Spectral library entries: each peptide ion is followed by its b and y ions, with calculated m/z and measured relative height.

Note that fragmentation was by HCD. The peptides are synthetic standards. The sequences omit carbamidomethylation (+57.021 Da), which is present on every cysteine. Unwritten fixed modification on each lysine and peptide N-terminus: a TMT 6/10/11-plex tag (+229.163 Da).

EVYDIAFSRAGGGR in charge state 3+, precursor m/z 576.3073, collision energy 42
175.119	250	y(1)
232.140	30	y(2)
287.164	20	y(6)^2+
289.162	30	y(3)
330.680	50	y(7)^2+
346.183	190	y(4)
359.213	440	b(1)
404.215	40	y(8)^2+
417.220	360	y(5)
439.733	70	y(9)^2+
458.281	430	b(2)
496.275	629	y(10)^2+
553.789	30	y(11)^2+
621.345	150	b(3)
635.320	50	y(12)^2+
660.354	20	y(7)
684.855	60	y(13)^2+
736.371	999	b(4)
748.391	60	b(12)^2+
776.901	40	b(13)^2+
849.456	130	b(5)
878.459	20	y(9)
920.493	80	b(6)
991.543	10	y(10)
1106.570	10	y(11)

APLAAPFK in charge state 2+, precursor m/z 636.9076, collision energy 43
301.207	849	b(1)
376.276	460	y(1)
398.260	120	b(2)
511.344	240	b(3)
523.344	130	y(2)
582.381	400	b(4)
620.397	999	y(3)
653.418	190	b(5)
691.434	250	y(4)
762.471	130	y(5)
875.555	40	y(6)
972.608	150	y(7)

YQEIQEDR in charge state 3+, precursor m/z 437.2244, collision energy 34
175.119	729	y(1)
290.146	270	y(2)
419.188	350	y(3)
521.292	639	b(2)
547.247	999	y(4)
650.335	679	b(3)
660.331	380	y(5)
789.374	350	y(6)

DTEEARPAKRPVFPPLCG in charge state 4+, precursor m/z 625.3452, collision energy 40
236.070	999	y(2)
345.197	420	b(1)
349.154	10	y(3)
466.238	220	b(6)^2+
486.277	90	b(9)^3+
523.304	70	y(12)^3+
538.311	490	b(10)^3+
543.260	130	y(5)
570.661	90	b(11)^3+
575.287	390	b(3)
599.017	80	y(14)^3+
603.684	120	b(12)^3+
642.031	20	y(15)^3+
652.707	100	b(13)^3+
685.045	110	y(16)^3+
704.330	440	b(4)
717.409	230	b(15)^3+
755.104	70	b(16)^3+
775.367	40	b(5)
784.453	40	y(12)^2+

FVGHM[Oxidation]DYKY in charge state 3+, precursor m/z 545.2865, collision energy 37
182.081	10	y(1)
335.697	260	b(4)^2+
377.239	130	b(1)
409.215	30	b(5)^2+
466.729	100	b(6)^2+
476.307	170	b(2)
533.328	999	b(3)
539.339	300	y(2)
670.387	130	b(4)
702.402	300	y(3)
817.429	290	y(4)
964.465	20	y(5)

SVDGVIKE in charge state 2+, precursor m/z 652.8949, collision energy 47
317.202	879	b(1)
416.271	240	b(2)
505.318	480	y(2)
531.298	999	b(3)
579.368	10	b(7)^2+
588.319	889	b(4)
618.402	260	y(3)
687.387	529	b(5)
717.471	40	y(4)
774.492	200	y(5)
800.472	160	b(6)
889.519	70	y(6)
988.588	10	y(7)

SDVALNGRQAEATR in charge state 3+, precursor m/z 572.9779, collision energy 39
175.119	919	y(1)
276.167	80	y(2)
317.202	80	b(1)
338.175	20	y(6)^2+
347.204	460	y(3)
416.225	30	y(7)^2+
432.229	729	b(2)
444.736	90	y(8)^2+
476.246	150	y(4)
501.757	30	y(9)^2+
521.796	270	b(8)^2+
531.298	470	b(3)
547.283	330	y(5)
558.299	460	y(10)^2+
585.825	80	b(9)^2+
593.818	110	y(11)^2+
602.335	999	b(4)
621.344	140	b(10)^2+
643.352	679	y(12)^2+
675.342	310	y(6)
685.865	649	b(11)^2+
700.866	110	y(13)^2+
715.419	240	b(5)
721.383	250	b(12)^2+
771.907	260	b(13)^2+
829.462	70	b(6)
886.483	30	b(7)

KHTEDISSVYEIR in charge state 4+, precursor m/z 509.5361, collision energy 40
175.119	210	y(1)
242.167	20	b(2)^3+
275.850	20	b(3)^3+
288.203	240	y(2)
294.218	40	b(1)^2+
318.864	20	b(4)^3+
357.206	140	b(5)^3+
362.747	120	b(2)^2+
413.271	50	b(3)^2+
417.246	100	y(3)
477.792	120	b(4)^2+
535.306	999	b(5)^2+
580.309	290	y(4)
587.428	20	b(1)
591.848	60	b(6)^2+
635.364	40	b(7)^2+
678.880	20	b(8)^2+
679.377	70	y(5)
766.409	90	y(6)
853.441	60	y(7)

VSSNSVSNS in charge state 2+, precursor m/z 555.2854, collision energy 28
220.093	240	y(2)
307.125	240	y(3)
617.346	160	b(4)
704.378	649	b(5)
803.446	999	b(6)
890.478	519	b(7)

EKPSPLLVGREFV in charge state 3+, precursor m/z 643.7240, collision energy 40
358.739	360	b(2)^2+
359.213	310	b(1)
407.265	70	b(3)^2+
450.781	579	b(4)^2+
499.308	100	b(5)^2+
515.308	50	y(9)^2+
550.298	40	y(4)
555.850	999	b(6)^2+
607.320	340	y(5)
612.392	769	b(7)^2+
661.926	190	b(8)^2+
690.437	240	b(9)^2+
706.388	320	y(6)
716.471	90	b(2)
785.980	110	y(12)^2+
819.472	310	y(7)
900.555	50	b(4)
932.556	130	y(8)
1029.609	210	y(9)
1116.641	70	y(10)
1213.694	280	y(11)

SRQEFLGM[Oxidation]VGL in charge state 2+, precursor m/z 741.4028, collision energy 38
132.102	110	y(1)
189.123	263	y(2)
288.192	110	y(3)
317.202	33	b(1)
439.240	154	b(5)^2+
473.303	55	b(2)
495.782	230	b(6)^2+
524.293	999	b(7)^2+
597.811	702	b(8)^2+
647.345	88	b(9)^2+
675.856	77	b(10)^2+
730.405	99	b(4)
877.473	77	b(5)
990.557	77	b(6)
1047.578	165	b(7)
1194.614	44	b(8)